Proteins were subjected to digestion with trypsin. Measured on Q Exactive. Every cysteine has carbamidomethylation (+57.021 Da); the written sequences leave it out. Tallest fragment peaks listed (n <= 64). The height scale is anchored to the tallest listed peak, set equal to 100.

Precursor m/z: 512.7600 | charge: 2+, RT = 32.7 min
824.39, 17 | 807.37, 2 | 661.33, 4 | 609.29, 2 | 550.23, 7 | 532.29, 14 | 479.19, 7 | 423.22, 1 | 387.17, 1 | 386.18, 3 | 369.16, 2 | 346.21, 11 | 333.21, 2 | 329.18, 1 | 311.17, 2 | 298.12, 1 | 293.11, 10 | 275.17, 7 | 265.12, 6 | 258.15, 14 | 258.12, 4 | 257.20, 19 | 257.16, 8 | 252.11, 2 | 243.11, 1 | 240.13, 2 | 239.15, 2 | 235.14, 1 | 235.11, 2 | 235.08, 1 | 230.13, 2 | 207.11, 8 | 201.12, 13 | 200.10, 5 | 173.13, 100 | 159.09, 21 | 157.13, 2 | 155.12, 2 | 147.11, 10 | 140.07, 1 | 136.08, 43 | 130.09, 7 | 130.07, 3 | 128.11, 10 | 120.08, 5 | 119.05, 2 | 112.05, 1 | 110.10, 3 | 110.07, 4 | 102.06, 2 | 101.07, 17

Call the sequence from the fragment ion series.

Precursor m/z 512.7600, charge 2+, neutral mass 1023.505 Da.

From a start of water plus a proton (19.018), the y ions read from the C-terminal end:
y1 147.11: +128.09 = K
y2 275.17: +128.06 = Q
y3 346.21: +71.04 = A
y4 532.29: +186.08 = W
y5 661.33: +129.04 = E
y6 824.39: +163.06 = Y
Whole peptide (MH+) minus the last y ion: 200.12 = perhaps L/I + S, or T + V (order unknown)

Result: <200.12>YEWAQK, incomplete where a mass is shown.

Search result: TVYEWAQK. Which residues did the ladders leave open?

The gap of 200.12 is TV, calculated 200.116.
Total: 1023.503 Da calculated, 1023.505 Da from the precursor.

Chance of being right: 99%
Assigned peaks: 101.07 = imm. Q; 102.06 = imm. E; 130.09 = y1-NH3+; 136.08 = imm. Y; 147.11 = y1+; 159.09 = imm. W; 173.13 = a2+; 200.10 = internal AQ; 201.12 = b2+; 230.13 = internal WA-CO; 257.16 = y2-H2O+; 258.12 = internal WA; 258.15 = y2-NH3+; 265.12 = internal YE-CO; 275.17 = y2+; 293.11 = internal YE; 329.18 = y3-NH3+; 346.21 = y3+; 369.16 = internal EWA-H2O; 386.18 = internal WAQ; 387.17 = internal EWA; 479.19 = internal YEW; 532.29 = y4+; 550.23 = internal YEWA; 661.33 = y5+; 807.37 = y6-NH3+; 824.39 = y6+